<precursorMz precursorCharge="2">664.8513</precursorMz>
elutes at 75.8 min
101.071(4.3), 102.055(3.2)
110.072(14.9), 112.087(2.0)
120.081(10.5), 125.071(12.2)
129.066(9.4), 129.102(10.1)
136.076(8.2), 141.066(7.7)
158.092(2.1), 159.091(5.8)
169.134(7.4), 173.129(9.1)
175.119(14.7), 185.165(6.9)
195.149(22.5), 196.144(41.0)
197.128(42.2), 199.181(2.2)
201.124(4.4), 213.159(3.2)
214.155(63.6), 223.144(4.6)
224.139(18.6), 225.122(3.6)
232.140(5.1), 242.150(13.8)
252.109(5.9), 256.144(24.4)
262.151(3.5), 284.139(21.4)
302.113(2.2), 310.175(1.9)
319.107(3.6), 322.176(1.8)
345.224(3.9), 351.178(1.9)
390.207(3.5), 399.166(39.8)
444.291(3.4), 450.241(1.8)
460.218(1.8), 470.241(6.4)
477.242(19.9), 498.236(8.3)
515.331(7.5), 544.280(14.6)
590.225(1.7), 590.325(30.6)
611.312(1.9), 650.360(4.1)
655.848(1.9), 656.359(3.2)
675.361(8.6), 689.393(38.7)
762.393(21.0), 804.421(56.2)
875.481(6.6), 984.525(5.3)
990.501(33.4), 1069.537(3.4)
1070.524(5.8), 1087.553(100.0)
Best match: QLPWDVLSQSR
Certainty: 99%
Close rivals: nothing close
Modifications: none
Formula: C59H93N17O18
Monoisotopic mass: 1327.6884 Da
Mass error: -0.3 ppm
Explained intensity: 66%
Bond coverage: 9 of 10
Protein: Peptidase S1 domain-containing protein (DPMN_149688, A0A9D4FGA7)
Residues: 353-363
Species: Dreissena polymorpha
Stretches of unproven order: Q1-L2
Fragment ions: 101.071: a1, 112.087: imm R-NH3, 158.092: y1-NH3, 159.091: imm W, 173.129: int LS-CO, 175.119: y1, 185.165: int VL-CO, 201.124: int LS, 213.159: int VL, 214.155: a2, 224.139: b2-H2O, 225.122: b2-NH3, 242.150: b2, 256.144: int PW-CO, 262.151: y2, 284.139: int PW, 302.113: int WD, 322.176: b3-NH3, 390.207: y3, 399.166: int PWD, 460.218: y4-NH3, 477.242: y4, 498.236: int PWDV, 544.280: y9²⁺, 590.325: y5, 655.848: precursor-H2O²⁺, 689.393: y6, 804.421: y7, 990.501: y8, 1069.537: y9-H2O, 1070.524: y9-NH3, 1087.553: y9

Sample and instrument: Origin (species): Dreissena polymorpha. Peptides were generated by digestion with trypsin. The measurements were made on Q Exactive HF.